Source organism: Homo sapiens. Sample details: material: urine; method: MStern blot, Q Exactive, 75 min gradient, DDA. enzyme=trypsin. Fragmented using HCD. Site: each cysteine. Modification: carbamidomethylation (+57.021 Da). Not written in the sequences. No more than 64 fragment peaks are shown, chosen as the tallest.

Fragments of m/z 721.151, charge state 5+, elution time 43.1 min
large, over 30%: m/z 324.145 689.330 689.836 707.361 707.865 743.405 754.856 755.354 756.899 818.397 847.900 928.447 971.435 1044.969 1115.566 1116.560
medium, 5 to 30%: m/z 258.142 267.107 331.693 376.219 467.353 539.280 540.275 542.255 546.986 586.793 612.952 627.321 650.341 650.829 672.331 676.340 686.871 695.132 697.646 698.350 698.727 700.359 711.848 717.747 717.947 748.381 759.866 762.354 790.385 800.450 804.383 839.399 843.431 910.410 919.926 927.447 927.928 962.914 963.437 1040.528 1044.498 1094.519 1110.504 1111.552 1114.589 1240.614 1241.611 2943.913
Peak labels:
mz,ion
756.899,b13^2
971.435,y16^2
755.354,y12^2 iso1
707.865,b12^2 iso1
1044.969,y17^2
689.836,y11^2 iso1
707.361,b12^2
847.900,y14^2
689.330,y11^2
928.447,y7 iso1
754.856,y12^2
804.383,y13^2
927.447,y7
1111.552,y9
376.219,y3
790.385,y6
1241.611,y10 iso1
839.399,y14-NH3^2
748.381,b13-NH3^2
1094.519,y18^2
676.340,y5
539.280,y4
1240.614,y10
1040.528,y8
962.914,y16-NH3^2
927.928,y15^2
698.350,b18^3
1114.589,b9
267.107,internal HE
910.410,y7-NH3
800.450,b7
650.341,b11^2
258.142,y2-NH3
Rank 1: LTVDKSRWQQGNVFSCSVMHEALHNHYTQK picked at isotope +1 [fairly confident]
Modified residues: only the fixed ones; Formula: C156H238N48O47S2; Backbone bonds with an ion: 19 of 29; Residues whose order the peaks leave open: L1-R7, W8-Q9, Q10-G11, T28-K30